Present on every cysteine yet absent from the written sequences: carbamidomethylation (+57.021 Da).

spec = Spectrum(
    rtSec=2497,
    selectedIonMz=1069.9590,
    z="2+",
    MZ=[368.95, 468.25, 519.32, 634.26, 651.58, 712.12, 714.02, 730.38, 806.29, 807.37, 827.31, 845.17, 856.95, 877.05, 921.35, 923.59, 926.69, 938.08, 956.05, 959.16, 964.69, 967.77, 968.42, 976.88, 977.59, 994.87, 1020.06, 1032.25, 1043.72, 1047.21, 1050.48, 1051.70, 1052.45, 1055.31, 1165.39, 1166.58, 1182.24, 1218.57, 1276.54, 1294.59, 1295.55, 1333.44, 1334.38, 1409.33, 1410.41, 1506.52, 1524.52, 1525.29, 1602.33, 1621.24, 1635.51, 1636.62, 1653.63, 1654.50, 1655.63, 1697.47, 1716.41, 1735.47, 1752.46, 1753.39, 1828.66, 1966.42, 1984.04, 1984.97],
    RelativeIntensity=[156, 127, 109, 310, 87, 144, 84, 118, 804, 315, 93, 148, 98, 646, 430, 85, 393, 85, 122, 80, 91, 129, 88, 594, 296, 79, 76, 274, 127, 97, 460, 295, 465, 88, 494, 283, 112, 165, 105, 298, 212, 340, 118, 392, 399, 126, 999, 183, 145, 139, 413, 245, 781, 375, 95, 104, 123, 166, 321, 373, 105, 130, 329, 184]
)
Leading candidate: SVTVVEDDEDEDGDDLLHH
Assignment confidence: almost certain
Chemical formula: C87H131N23O40 | Theoretical neutral mass: 2137.8924 Da | Precursor mass error: +5.2 ppm | Protein: Prelamin-A/C (LMNA, P02545) | Residues: 546-564 | Organism: Homo sapiens | Precursor neutral mass: 2137.903 Da | Order taken from the database: S1-V2, G13-D14, L16-H19
Fragment annotation:
519.32: y_4
634.26: y_5
806.29: y_7
921.35: y_8
1050.48: y_9
1165.39: y_10
1294.59: y_11
1409.33: y_12
1524.52: y_13
1653.63: y_14
1752.46: y_15
877.05: y_15^2
926.69: y_16^2
976.88: y_17^2
730.38: b_7
845.17: b_8
1218.57: b_11
1333.44: b_12
1276.54: y_11-18
1506.52: y_13-18
468.25: b_5-18
712.12: b_7-18
1828.66: b_17-18
827.31: b_8-18 or y_14^2
807.37: y_7 13C
1166.58: y_10 13C
1295.55: y_11 13C
1334.38: b_12 13C
1410.41: y_12 13C
1654.50: y_14 13C
1753.39: y_15 13C

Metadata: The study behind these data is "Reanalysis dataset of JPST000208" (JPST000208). Sample species: Homo sapiens. The digesting enzyme was trypsin. Spectra were acquired on LTQ Orbitrap Velos. Fragment tolerance: 0.5 m/z.